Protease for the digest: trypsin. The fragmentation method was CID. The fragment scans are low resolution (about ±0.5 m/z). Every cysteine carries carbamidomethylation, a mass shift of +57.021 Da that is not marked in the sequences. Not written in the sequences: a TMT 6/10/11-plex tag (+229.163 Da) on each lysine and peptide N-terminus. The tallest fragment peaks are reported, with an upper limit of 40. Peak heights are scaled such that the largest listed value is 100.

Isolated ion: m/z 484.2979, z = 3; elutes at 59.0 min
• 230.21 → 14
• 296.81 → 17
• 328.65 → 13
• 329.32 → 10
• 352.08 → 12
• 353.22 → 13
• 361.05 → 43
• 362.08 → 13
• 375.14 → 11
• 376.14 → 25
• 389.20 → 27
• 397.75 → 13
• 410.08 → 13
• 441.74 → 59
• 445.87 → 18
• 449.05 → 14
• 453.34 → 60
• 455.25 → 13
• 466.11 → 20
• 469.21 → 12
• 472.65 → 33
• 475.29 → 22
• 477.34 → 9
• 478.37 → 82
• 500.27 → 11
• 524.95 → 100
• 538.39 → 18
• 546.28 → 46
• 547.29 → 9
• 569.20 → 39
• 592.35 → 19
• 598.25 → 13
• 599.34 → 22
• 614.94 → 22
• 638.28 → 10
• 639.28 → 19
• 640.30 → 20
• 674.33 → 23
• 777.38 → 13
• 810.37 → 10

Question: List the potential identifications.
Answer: LPEAHQGLK
Est. probability: 0.95

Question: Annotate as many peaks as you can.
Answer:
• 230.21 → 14 unassigned
• 296.81 → 17 unassigned
• 328.65 → 13 unassigned
• 329.32 → 10 unassigned
• 352.08 → 12 unassigned
• 353.22 → 13 unassigned
• 361.05 → 43 unassigned
• 362.08 → 13 unassigned
• 375.14 → 11 unassigned
• 376.14 → 25 y(1)
• 389.20 → 27 b(5)²⁺
• 397.75 → 13 unassigned
• 410.08 → 13 unassigned
• 441.74 → 59 y(6)²⁺
• 445.87 → 18 unassigned
• 449.05 → 14 unassigned
• 453.34 → 60 b(6)²⁺
• 455.25 → 13 unassigned
• 466.11 → 20 unassigned
• 469.21 → 12 unassigned
• 472.65 → 33 b(7)-H2O²⁺
• 475.29 → 22 unassigned
• 477.34 → 9 unassigned
• 478.37 → 82 precursor-H2O³⁺
• 500.27 → 11 unassigned
• 524.95 → 100 unassigned
• 538.39 → 18 b(8)²⁺
• 546.28 → 46 y(3)
• 547.29 → 9 y(3) iso1
• 569.20 → 39 b(3)
• 592.35 → 19 unassigned
• 598.25 → 13 unassigned
• 599.34 → 22 unassigned
• 614.94 → 22 unassigned
• 638.28 → 10 unassigned
• 639.28 → 19 unassigned
• 640.30 → 20 b(4)
• 674.33 → 23 y(4)
• 777.38 → 13 b(5)
• 810.37 → 10 unassigned

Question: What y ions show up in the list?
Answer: y1, y3, y4 and y6.